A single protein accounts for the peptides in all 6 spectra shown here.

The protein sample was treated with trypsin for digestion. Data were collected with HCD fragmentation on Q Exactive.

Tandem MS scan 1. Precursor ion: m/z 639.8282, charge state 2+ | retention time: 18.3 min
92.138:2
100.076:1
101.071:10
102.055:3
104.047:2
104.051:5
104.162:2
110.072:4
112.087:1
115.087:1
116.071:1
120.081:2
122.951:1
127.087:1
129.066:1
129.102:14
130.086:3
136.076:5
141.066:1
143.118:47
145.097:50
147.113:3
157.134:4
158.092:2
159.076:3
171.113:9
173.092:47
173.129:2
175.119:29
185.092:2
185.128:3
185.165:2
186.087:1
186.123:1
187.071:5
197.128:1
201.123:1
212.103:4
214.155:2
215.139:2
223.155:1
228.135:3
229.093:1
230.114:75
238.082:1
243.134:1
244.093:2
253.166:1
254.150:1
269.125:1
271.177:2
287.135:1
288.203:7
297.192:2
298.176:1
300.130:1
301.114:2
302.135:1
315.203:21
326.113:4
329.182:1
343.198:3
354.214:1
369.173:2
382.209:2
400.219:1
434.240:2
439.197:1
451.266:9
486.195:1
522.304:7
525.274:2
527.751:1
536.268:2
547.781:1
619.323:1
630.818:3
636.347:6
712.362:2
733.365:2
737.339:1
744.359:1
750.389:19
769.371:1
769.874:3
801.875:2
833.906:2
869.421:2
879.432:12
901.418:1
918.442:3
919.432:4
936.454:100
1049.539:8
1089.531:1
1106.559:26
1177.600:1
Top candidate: TAGIGENNAYIR (confidence 99%)
Identified fragments: 101.071 internal-AG-CO; 102.055 E immonium; 112.087 R-NH3 immonium; 129.066 internal-AG; 136.076 Y immonium; 143.118 internal-GI-CO; 145.097 a2; 158.092 y1-NH3; 159.076 internal-GE-CO; 171.113 internal-GI; 173.092 b2; 175.119 y1; 186.087 internal-NA; 187.071 internal-GE; 212.103 b3-H2O; 228.135 internal-GIG; 229.093 internal-NN; 230.114 b3; 244.093 internal-EN; 271.177 y2-NH3; 288.203 y2; 300.130 internal-NNA; 301.114 internal-GEN; 315.203 a4; 343.198 b4; 382.209 b5-H2O; 400.219 b5; 434.240 y3-NH3; 451.266 y3; 522.304 y4; 525.274 y9^2; 619.323 y5-NH3; 630.818 precursor-H2O^2; 636.347 y5; 733.365 y6-NH3; 750.389 y6; 879.432 y7; 918.442 y8-H2O; 919.432 y8-NH3; 936.454 y8; 1049.539 y9; 1089.531 y10-NH3; 1106.559 y10; 1177.600 y11

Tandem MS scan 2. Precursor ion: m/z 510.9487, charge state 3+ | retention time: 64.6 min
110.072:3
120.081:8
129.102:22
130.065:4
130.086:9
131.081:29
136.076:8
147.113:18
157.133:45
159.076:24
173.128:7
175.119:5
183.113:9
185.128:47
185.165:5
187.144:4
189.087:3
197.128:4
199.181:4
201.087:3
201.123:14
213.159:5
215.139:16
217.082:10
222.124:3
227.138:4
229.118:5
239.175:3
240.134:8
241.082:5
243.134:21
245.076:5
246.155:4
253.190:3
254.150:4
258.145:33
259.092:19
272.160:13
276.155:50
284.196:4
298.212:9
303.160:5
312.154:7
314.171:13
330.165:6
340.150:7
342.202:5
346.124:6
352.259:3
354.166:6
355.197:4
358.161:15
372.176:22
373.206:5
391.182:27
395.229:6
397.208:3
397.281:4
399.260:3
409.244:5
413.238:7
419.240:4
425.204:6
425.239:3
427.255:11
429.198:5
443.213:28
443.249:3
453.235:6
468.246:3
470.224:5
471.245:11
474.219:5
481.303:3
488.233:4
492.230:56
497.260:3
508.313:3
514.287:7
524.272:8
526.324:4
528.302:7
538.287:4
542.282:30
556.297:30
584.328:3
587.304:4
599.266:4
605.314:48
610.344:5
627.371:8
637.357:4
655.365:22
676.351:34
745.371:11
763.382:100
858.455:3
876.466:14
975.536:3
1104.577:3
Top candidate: LAIQ[+0.9840]EVISALTDEK (confidence 99%)
Identified fragments: 129.102 y1-H2O; 130.086 y1-NH3; 131.081 internal-SA-CO; 147.113 y1; 157.133 a2; 159.076 internal-SA; 173.128 internal-IS-CO; 183.113 internal-IS-H2O; 185.128 b2; 185.165 internal-VI-CO; 187.144 internal-LT-CO; 189.087 internal-TD-CO; 197.128 internal-LT-H2O; 201.123 internal-IS; 213.159 internal-VI; 215.139 internal-LT; 217.082 internal-TD; 229.118 internal-EV; 241.082 internal-Q[+0.9840]E-H2O; 243.134 internal-IQ[+0.9840]; 245.076 internal-DE; 254.150 internal-ISA-H2O; 258.145 y2-H2O; 259.092 internal-Q[+0.9840]E; 272.160 internal-ISA; 276.155 y2; 298.212 b3; 303.160 y5^2; 314.171 internal-AIQ[+0.9840]; 330.165 y6-NH3^2; 340.150 internal-Q[+0.9840]EV-H2O; 342.202 internal-EVI; 346.124 internal-TDE; 354.166 internal-IQ[+0.9840]E-H2O; 358.161 internal-Q[+0.9840]EV; 372.176 internal-IQ[+0.9840]E; 373.206 internal-SALT; 391.182 y3; 399.260 a4; 409.244 b4-H2O; 427.255 b4; 443.213 internal-AIQ[+0.9840]E; 471.245 internal-IQ[+0.9840]EV; 474.219 y4-H2O; 492.230 y4; 528.302 a5; 538.287 b5-H2O; 556.297 b5; 587.304 y5-H2O; 605.314 y5; 627.371 a6; 637.357 b6-H2O; 655.365 b6; 676.351 y6; 745.371 y7-H2O; 763.382 y7; 858.455 y8-H2O; 876.466 y8; 975.536 y9; 1104.577 y10

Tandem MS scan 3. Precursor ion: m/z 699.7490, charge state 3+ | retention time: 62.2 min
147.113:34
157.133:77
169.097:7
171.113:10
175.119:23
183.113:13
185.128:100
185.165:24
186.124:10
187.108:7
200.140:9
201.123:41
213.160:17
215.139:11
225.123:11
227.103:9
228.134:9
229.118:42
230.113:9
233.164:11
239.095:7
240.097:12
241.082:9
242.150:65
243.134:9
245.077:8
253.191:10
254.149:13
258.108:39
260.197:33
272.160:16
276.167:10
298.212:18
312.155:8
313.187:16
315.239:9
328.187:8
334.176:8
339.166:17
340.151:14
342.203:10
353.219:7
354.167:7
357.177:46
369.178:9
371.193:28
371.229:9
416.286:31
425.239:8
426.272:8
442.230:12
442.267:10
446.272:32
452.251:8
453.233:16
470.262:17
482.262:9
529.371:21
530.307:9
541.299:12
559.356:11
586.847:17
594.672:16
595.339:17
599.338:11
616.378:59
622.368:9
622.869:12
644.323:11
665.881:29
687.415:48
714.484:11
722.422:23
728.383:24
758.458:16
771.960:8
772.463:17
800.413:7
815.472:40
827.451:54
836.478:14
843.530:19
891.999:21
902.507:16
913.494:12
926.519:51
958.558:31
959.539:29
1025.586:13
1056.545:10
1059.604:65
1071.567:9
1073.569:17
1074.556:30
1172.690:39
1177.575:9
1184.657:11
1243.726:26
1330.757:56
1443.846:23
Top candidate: LAIQEVISALTDEK[+57.0215]IGVIK (confidence 90%)
Identified fragments: 147.113 y1; 157.133 a2; 185.128 b2; 254.149 internal-ISA-H2O; 260.197 y2; 272.160 internal-ISA; 298.212 b3; 313.187 internal-AIQ; 339.166 internal-QEV-H2O; 342.203 internal-EVI; 357.177 internal-QEV; 371.193 internal-IQE; 371.229 internal-VISA; 416.286 y4; 426.272 b4; 442.230 internal-AIQE; 470.262 internal-IQEV; 529.371 y5; 530.307 y9^2; 586.847 y10^2; 622.368 y11^2; 622.869 y11^2 iso1; 665.881 y12^2; 714.484 y6; 722.422 y13^2; 771.960 y14^2; 836.478 y15^2; 843.530 y7; 891.999 y16-NH3^2; 958.558 y8; 1059.604 y9; 1172.690 y10; 1243.726 y11; 1330.757 y12; 1443.846 y13

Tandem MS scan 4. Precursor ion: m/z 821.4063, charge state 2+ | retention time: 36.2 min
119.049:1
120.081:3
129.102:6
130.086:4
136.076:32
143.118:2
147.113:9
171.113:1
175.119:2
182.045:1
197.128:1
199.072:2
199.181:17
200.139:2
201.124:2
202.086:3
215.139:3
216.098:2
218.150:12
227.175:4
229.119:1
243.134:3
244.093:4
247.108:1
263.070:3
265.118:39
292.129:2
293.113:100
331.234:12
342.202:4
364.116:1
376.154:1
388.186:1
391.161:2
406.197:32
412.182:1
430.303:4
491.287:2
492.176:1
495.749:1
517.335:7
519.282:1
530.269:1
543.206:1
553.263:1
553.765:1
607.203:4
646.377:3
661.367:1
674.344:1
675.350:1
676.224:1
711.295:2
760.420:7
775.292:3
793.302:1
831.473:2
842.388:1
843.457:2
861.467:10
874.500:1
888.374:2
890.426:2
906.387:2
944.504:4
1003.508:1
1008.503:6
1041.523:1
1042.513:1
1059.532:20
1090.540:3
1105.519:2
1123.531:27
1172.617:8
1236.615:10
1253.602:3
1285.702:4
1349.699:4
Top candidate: YQ[+0.9840]LIDM[+15.9949]TNESVLAK (confidence 98%)
Identified fragments: 129.102 y1-H2O; 130.086 y1-NH3; 136.076 Y immonium; 147.113 y1; 199.181 internal-LI-CO; 200.139 y2-H2O; 201.124 y2-NH3; 215.139 internal-Q[+0.9840]L-CO; 216.098 internal-TN; 218.150 y2; 227.175 internal-LI; 229.119 internal-ID; 243.134 internal-Q[+0.9840]L; 244.093 internal-NE; 263.070 internal-DM[+15.9949]; 265.118 a2; 293.113 b2; 331.234 y3; 342.202 internal-LID; 364.116 internal-DM[+15.9949]T; 376.154 internal-IDM[+15.9949]; 388.186 b3-H2O; 406.197 b3; 430.303 y4; 491.287 a4; 492.176 internal-M[+15.9949]TNE; 495.749 y9-H2O^2; 517.335 y5; 519.282 b4; 553.263 y10-H2O^2; 553.765 y10-H2O^2 iso1; 646.377 y6; 675.350 y12^2; 760.420 y7; 843.457 y8-H2O; 861.467 y8; 944.504 y9-CH4SO; 1008.503 y9; 1059.532 y10-CH4SO; 1105.519 y10-H2O; 1123.531 y10; 1172.617 y11-CH4SO; 1236.615 y11; 1285.702 y12-CH4SO; 1349.699 y12

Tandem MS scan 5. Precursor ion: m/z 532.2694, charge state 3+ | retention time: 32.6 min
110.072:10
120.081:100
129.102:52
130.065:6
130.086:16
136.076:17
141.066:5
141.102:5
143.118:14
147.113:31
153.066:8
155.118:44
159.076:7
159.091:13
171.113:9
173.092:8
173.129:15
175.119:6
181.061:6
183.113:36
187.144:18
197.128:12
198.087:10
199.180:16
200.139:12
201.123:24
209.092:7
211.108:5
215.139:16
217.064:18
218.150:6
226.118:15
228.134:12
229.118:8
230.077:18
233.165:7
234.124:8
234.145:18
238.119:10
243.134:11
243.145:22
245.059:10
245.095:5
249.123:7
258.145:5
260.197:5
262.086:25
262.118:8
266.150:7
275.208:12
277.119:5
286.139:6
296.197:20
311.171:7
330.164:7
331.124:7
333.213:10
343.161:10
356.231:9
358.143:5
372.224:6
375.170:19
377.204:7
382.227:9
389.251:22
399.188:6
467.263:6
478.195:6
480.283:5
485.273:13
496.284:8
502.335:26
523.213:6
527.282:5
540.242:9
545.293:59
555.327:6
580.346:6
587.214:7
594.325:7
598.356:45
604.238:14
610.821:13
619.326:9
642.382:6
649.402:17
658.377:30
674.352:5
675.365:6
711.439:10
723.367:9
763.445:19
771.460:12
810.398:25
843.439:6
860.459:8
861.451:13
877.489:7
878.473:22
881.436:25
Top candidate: M[+15.9949]NINDIN[+0.9840]NFLNKK (confidence 98%)
Identified fragments: 120.081 F immonium; 129.102 y1-H2O; 130.086 y1-NH3; 147.113 y1; 198.087 b2-CH4SO; 245.059 b2-NH3; 262.086 b2; 275.208 y2; 311.171 b3-CH4SO; 343.161 internal-IND; 356.231 internal-LNK; 358.143 b3-NH3; 372.224 y3-NH3; 375.170 b3; 382.227 y6^2; 389.251 y3; 496.284 y8^2; 502.335 y4; 540.242 b5-CH4SO; 587.214 b5-NH3; 604.238 b5; 610.821 y10^2; 649.402 y5; 763.445 y6; 861.451 y7-NH3; 878.473 y7

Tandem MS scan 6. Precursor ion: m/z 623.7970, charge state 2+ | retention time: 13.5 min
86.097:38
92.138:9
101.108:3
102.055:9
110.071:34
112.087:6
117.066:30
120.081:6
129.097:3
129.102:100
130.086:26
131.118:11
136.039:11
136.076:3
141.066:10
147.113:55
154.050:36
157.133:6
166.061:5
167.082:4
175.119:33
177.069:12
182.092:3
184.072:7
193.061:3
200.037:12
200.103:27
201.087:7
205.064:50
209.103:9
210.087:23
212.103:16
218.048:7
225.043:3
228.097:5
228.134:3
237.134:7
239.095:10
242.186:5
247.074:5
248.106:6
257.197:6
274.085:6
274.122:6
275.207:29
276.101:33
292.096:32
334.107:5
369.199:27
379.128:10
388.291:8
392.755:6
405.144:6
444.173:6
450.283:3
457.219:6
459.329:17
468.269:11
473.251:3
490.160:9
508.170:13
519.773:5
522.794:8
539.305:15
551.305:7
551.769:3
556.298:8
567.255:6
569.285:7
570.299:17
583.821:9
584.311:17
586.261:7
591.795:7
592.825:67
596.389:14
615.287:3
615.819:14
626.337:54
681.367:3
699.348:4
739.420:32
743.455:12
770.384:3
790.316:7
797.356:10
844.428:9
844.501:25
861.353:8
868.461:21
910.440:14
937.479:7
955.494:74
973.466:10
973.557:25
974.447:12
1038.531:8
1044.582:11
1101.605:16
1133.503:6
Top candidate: [+57.0215]-SM[+15.9949]SEISAVGHR (confidence 85%)
Identified fragments: 86.097 L/I immonium; 102.055 E immonium; 110.071 H immonium; 112.087 R-NH3 immonium; 117.066 a1; 175.119 y1; 228.097 b2-CH4SO; 228.134 internal-AVG; 274.085 b2-H2O; 292.096 b2; 369.199 y3; 379.128 b3; 444.173 b4-CH4SO; 468.269 y4; 490.160 b4-H2O; 508.170 b4; 519.773 y10-CH4SO^2; 539.305 y5; 551.769 y10^2; 591.795 precursor-CH4SO^2; 615.287 precursor-NH3^2; 626.337 y6; 739.420 y7; 868.461 y8; 937.479 y9-H2O; 955.494 y9; 1038.531 y10-CH4SO

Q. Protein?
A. Acetate kinase (ackA, O52594, Acetivibrio thermocellus).

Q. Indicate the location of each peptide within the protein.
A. YQLIDMTNESVLAK (15-28), LAIQEVISALTDEK (62-75), LAIQEVISALTDEKIGVIK (62-80), SMSEISAVGHR (81-91), MNINDINNFLNKK (259-271), TAGIGENNAYIR (329-340).

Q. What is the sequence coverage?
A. 17% (69 of 399 residues).